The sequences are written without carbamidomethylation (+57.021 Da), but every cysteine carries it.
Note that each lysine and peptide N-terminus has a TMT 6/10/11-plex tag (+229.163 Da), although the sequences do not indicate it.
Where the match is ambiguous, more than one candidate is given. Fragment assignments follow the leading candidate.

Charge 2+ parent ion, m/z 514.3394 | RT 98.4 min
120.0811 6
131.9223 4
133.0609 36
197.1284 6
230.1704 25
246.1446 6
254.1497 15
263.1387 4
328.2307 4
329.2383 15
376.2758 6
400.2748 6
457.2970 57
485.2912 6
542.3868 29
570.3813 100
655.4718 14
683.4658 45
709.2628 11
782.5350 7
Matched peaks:
m/z 133.0609: y1 +N
m/z 246.1446: y2 +L
m/z 329.2383: b1 +V
m/z 400.2748: b2 +A
m/z 457.2970: b3 +G
m/z 570.3813: b4 +L
m/z 683.4658: b5 +L
m/z 782.5350: b6 +V
m/z 542.3868: a4
m/z 655.4718: a5
m/z 230.1704: cleaved tag
Ranked matches:
1. VAGLLVLN 0.99
Modified residues: only the fixed ones; Elemental formula: C45[13C]4H87N10[15N]O12; Precursor error: +0.2 ppm; Explained intensity: 85%; Bonds covered: 7 of 7; Protein: Carbamoyl-phosphate synthase [ammonia], mitochondrial (Cps1, Q8C196); Taxon: Mus musculus; Measured neutral mass: 1026.664 Da; Order not shown by the fragments: none

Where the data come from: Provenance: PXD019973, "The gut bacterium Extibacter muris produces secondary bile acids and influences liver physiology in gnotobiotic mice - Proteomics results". Material from Mus musculus was analysed. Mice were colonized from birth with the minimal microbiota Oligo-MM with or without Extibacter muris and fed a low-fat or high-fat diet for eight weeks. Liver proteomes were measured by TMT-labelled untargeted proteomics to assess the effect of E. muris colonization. Experimental condition: material: liver. Protease: trypsin. Mass spectrometer used: Q Exactive HF.